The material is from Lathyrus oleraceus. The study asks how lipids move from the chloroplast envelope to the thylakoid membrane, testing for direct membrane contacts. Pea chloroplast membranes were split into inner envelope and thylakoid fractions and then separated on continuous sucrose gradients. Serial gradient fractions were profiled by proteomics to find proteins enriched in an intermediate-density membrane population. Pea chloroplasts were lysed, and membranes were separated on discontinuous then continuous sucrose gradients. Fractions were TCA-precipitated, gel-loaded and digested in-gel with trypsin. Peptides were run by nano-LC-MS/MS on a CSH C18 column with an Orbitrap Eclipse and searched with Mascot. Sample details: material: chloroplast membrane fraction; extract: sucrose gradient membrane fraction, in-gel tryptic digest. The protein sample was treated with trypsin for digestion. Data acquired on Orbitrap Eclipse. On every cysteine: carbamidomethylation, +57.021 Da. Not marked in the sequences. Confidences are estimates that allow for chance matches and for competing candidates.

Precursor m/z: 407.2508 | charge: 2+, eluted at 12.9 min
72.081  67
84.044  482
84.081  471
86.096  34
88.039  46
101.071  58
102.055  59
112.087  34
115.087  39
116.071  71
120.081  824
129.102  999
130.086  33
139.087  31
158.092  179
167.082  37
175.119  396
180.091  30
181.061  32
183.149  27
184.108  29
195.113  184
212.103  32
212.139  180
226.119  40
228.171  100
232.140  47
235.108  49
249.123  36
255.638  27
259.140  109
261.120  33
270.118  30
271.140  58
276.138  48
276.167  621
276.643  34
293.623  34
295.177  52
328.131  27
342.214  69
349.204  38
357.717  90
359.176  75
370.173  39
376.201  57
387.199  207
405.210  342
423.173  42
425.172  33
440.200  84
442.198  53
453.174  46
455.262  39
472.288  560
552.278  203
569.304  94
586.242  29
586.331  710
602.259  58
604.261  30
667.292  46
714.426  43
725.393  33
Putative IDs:
  VKNPSLR (90%)
Mods: none; Calculated monoisotopic mass: 812.4868 Da; Share of listed intensity explained: 33%; Bonds covered: 4 of 6; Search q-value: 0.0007; Source protein: Adenine nucleotide transporter bt1 (KIW84_060801, A0A9D4W3W1); Protein's organism: Pisum sativum; Order not shown by the fragments: P4-L6
Peak annotations:
175.119	y1
472.288	y4
586.331	y5
714.426	y6
357.717	y6(2+)
228.171	b2
342.214	b3
158.092	y1-NH3
455.262	y4-NH3
569.304	y5-NH3
349.204	y6-NH3(2+)
72.081	imm. V
84.081	imm. K-NH3
86.096	imm. L/I
112.087	imm. R-NH3